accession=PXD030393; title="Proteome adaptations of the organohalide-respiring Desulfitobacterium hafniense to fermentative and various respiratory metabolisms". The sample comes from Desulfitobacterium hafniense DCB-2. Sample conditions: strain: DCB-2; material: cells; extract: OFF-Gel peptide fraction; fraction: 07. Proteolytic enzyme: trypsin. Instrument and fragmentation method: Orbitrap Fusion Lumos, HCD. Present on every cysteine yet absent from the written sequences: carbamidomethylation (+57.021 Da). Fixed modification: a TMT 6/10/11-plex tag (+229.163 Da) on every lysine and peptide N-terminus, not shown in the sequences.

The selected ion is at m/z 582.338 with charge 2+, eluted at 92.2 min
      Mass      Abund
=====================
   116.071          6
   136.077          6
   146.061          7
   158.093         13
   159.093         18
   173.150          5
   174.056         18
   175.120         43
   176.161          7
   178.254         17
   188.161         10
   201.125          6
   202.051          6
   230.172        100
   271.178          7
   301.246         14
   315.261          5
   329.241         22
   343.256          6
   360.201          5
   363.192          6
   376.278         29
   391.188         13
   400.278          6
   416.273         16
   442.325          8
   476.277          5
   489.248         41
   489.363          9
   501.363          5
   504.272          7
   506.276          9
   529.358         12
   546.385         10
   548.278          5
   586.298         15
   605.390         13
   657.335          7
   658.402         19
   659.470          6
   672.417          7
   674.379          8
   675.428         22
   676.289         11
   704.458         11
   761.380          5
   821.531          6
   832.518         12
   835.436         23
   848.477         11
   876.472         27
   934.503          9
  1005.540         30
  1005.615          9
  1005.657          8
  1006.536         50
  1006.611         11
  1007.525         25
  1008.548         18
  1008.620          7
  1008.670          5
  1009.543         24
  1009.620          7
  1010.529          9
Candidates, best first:
#1 VSLEW[Dioxidation]LR (highly likely)
Formula: C50[13C]4H87N12[15N]O15; Matched intensity: 41%; Bonds covered: 6 of 6; Protein's organism: Desulfitobacterium hafniense; Measured neutral mass: 1162.661 Da; Order not fixed by the main ion series: none
Annotated peaks: 158.09 y(1)-NH3, 159.09 immonium W, 175.12 y(1), 230.17 tag ion, 271.18 y(2)-NH3, 301.25 a(1), 329.24 b(1), 416.27 b(2), 489.25 y(3)-NH3, 501.36 a(3), 506.28 y(3), 529.36 b(3), 658.40 b(4), 835.44 y(6), 848.48 a(5), 876.47 b(5)